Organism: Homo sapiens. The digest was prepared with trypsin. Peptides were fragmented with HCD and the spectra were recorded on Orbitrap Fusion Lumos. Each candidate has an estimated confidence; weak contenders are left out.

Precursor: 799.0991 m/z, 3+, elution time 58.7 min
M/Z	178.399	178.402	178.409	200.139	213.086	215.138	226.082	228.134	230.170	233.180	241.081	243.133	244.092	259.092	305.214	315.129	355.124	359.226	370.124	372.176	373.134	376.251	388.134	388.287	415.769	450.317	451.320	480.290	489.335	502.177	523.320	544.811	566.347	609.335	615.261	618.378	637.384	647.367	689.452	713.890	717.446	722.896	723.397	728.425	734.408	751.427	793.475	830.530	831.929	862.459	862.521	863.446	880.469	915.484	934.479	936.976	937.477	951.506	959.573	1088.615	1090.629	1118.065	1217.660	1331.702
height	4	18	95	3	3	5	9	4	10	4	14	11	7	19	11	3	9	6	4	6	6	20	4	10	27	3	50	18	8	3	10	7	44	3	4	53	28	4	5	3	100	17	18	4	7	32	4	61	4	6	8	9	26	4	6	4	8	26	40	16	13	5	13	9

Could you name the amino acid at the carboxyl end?
K = lysine.

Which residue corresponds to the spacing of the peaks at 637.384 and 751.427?
Taking the difference yields 114.043, in agreement with asparagine (N), residue mass 114.043.

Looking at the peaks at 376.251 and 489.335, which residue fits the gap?
A gap of 113.084 fits leucine or isoleucine (L/I), residue mass 113.084.

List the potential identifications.
(tmtpro)-ALEVLEEENLAENADK(tmtpro) 0.99

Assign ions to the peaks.
717.45 b4, 830.53 b5, 618.38 b3, 451.32 y1, 566.35 y2, 959.57 b6, 751.43 y4, 637.38 y3, 951.51 y6, 880.47 y5, 376.25 b1, 259.09 internal EE, 1088.62 b7, 241.08 internal EE-H2O, 1217.66 b8, 243.13 internal LE, 305.21 whole tag, 226.08 internal EN-H2O, 863.45 y5-NH3, 355.12 internal EEN-H2O, 1331.70 b9, 489.34 b2, 244.09 internal EN, 934.48 y6-NH3, 862.46 y5-H2O, 372.18 internal LEE, 373.13 internal EEN, 215.14 internal LE-CO, 689.45 a4, 388.13 internal EEE, 228.13 internal NL, 370.12 internal EEE-H2O, 200.14 internal NL-CO, 502.18 internal EEEN, 315.13 internal AEN

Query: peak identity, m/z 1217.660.
The signal at m/z 1217.660 corresponds to b8, namely the first 8 residues (ALEVLEEE), charge 1+.